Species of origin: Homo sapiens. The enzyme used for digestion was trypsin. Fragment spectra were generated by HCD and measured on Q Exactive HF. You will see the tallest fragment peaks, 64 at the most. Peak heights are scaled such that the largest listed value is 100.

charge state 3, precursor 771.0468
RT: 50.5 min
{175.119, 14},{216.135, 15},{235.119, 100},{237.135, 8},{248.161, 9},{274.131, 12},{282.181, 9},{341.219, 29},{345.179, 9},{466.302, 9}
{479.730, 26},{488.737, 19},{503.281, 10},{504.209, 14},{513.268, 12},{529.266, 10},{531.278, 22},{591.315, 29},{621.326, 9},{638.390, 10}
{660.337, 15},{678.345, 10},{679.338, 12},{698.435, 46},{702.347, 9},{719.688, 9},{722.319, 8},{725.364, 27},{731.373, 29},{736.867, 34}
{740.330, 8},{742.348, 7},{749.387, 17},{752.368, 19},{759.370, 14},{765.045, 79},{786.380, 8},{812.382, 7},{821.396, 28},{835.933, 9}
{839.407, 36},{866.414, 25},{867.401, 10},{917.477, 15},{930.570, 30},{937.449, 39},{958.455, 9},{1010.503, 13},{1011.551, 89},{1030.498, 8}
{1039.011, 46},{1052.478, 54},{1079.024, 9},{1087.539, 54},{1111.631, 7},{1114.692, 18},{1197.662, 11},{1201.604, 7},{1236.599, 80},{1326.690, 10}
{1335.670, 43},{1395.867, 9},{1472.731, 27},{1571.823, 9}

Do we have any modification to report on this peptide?
Yes, list propionylation on K11.

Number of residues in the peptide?
Peptide length = 21 residues.

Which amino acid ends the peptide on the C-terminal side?
R, that is, arginine.

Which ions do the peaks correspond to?
175.119 = y1 +R, 752.368 = y7, 866.414 = y8 +N, 937.449 = y9 +A, 1052.478 = y10 +D, 1236.599 = y11 +K(prop), 1335.670 = y12 +V, 1472.731 = y13 +H, 736.867 = y13^2, 835.933 = y15^2 +VV, 1010.503 = y18^2 +SFD, 1039.011 = y19^2 +G, 1087.539 = y20^2 +P, 725.364 = y20^3, 235.119 = b2 +HP, 839.407 = b8, 488.737 = b9^2 +H, 1030.498 = y19-NH3^2, 1079.024 = y20-NH3^2, 274.131 = b3-H2O, 821.396 = b8-H2O, 958.455 = b9-H2O, 479.730 = b9-H2O^2, 529.266 = b10-H2O^2, 621.326 = b11-H2O^2, 679.338 = b12-NH3^2, 765.045 = precursor-H2O^3, 237.135 = internal VH, 504.209 = internal PGSFD

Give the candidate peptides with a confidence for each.
HPGSFDVVHVK(prop)DANGNSFATR
Est. probability: 0.90
Runners-up: n/a